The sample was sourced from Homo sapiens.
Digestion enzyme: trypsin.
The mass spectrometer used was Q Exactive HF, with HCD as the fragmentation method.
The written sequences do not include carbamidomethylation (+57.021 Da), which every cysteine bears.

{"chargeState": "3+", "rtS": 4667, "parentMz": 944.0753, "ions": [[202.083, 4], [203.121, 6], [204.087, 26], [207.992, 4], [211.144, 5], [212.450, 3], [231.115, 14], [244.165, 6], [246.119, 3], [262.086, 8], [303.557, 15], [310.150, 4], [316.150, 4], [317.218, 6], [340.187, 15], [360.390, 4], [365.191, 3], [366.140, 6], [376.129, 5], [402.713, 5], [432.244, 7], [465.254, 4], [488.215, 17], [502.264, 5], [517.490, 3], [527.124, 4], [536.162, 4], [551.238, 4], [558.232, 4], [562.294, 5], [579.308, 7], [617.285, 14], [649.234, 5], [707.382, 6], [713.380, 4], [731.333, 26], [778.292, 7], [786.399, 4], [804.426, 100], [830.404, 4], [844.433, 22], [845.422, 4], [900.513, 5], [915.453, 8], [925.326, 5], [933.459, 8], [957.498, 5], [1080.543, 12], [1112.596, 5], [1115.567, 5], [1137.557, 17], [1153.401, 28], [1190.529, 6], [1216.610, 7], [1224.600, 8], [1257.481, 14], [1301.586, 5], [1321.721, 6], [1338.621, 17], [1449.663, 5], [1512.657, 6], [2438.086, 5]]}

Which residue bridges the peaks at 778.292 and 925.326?
Between the peaks lies a gap of 147.034, matching methionine (M) with oxidation, for which the residue mass is 147.035.

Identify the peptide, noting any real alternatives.
NM(+15.99)NCIEM(+15.99)GGNPLENSGFEPGAFDGLK - confident

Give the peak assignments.
m/z 317.218: y3
m/z 432.244: y4
m/z 579.308: y5
m/z 707.382: y7
m/z 804.426: y8
m/z 402.713: y8^2
m/z 933.459: y9
m/z 1080.543: y10
m/z 1137.557: y11
m/z 1224.600: y12
m/z 1338.621: y13
m/z 262.086: b2
m/z 376.129: b3
m/z 536.162: b4
m/z 649.234: b5
m/z 778.292: b6
m/z 925.326: b7
m/z 1153.401: b10
m/z 562.294: y5-NH3
m/z 786.399: y8-H2O
m/z 915.453: y9-H2O
m/z 1449.663: y14-H2O
m/z 830.404: y16-H2O^2
m/z 2438.086: y23-NH3
m/z 202.083: internal NS
m/z 211.144: internal PL
m/z 340.187: internal PLE
m/z 488.215: internal PGAFD

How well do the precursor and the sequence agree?
The m/z should be 944.0754 in theory, so the error is -0.1 ppm.